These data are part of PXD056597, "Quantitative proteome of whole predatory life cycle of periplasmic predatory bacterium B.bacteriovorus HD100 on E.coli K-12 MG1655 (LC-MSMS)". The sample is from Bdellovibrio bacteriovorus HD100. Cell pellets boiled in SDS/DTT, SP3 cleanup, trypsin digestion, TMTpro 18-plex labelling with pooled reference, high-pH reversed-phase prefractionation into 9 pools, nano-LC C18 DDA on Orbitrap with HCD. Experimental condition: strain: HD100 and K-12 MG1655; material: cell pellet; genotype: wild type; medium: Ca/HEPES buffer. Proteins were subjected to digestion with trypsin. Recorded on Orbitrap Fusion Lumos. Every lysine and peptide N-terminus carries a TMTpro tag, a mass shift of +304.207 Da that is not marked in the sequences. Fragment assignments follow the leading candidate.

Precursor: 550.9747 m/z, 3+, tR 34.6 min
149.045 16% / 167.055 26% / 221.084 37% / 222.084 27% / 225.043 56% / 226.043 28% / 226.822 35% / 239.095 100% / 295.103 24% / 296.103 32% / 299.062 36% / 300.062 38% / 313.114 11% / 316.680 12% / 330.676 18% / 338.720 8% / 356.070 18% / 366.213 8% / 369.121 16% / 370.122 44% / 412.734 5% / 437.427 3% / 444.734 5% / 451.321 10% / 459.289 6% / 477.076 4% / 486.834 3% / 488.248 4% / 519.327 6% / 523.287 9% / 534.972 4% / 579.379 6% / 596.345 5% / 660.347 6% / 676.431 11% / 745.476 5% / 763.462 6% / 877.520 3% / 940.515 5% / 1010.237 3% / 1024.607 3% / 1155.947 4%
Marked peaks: 330.676 [b3++], 676.431 [y3], 451.321 [y1], 523.287 [b2], 338.720 [y3++], 660.347 [b3], 579.379 [y2], 763.462 [y4], 459.289 [b2-CH4SO], 444.734 [b5++], 596.345 [b3-CH4SO], 488.248 [b6++]
Match: AM[+15.9949]HVESPQK, probability 90%
Mods: oxidation on M2; Chemical formula: C59[13C]14H121N15[15N]4O21S; Calculated monoisotopic mass: 1649.9056 Da; Precursor mass error: -2.0 ppm; Share of listed intensity explained: 13%; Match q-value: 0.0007; Protein's organism: Bdellovibrio bacteriovorus